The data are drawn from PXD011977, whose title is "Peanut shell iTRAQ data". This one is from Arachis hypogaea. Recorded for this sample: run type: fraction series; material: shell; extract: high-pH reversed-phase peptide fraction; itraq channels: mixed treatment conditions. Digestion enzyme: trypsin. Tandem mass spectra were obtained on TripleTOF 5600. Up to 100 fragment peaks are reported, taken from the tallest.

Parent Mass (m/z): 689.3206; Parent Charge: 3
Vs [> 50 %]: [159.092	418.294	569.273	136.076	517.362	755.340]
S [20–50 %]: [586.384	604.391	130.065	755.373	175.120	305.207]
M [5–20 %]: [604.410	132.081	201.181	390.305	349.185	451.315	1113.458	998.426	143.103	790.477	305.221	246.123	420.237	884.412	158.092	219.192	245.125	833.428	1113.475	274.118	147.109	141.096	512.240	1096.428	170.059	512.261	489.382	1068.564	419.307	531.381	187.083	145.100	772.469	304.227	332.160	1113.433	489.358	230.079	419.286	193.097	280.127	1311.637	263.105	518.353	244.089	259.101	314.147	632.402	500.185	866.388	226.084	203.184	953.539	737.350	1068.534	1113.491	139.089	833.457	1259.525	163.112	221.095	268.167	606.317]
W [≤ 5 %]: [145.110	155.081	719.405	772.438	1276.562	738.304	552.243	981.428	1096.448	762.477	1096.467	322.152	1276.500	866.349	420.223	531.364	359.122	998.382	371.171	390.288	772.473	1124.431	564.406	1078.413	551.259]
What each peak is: [(175.120, "y1 +R"), (349.185, "y3 +SS"), (512.240, "y4 +Y"), (569.273, "y5 +G"), (755.340, "y6 +W"), (998.426, "y8 +NE"), (1113.458, "y9 +D"), (1276.500, "y10 +Y"), (418.294, "b1 +(+304.21)-L"), (517.362, "b2 +V"), (604.391, "b3 +S"), (790.477, "b4 +W"), (953.539, "b5 +Y"), (1068.564, "b6 +D"), (1311.637, "b8 +NE"), (158.092, "y1-NH3"), (245.125, "y2-NH3"), (332.160, "y3-NH3"), (551.259, "y5-H2O"), (552.243, "y5-NH3"), (737.350, "y6-H2O"), (738.304, "y6-NH3"), (866.388, "y7-H2O"), (1096.428, "y9-NH3"), (586.384, "b3-H2O"), (772.469, "b4-H2O"), (390.305, "a1"), (489.358, "a2"), (762.477, "a4"), (246.123, "int SW-CO"), (274.118, "int SW"), (136.076, "Y immonium"), (159.092, "W immonium")]
Proposed peptides:
1) (+304.21)-LVSWYDNEWGYSSR (prob. 99%)
Theoretical neutral mass: 2064.9848 Da | Error: -21.7 ppm | Intensity explained: 59% | Cleavages seen: 11 of 13 | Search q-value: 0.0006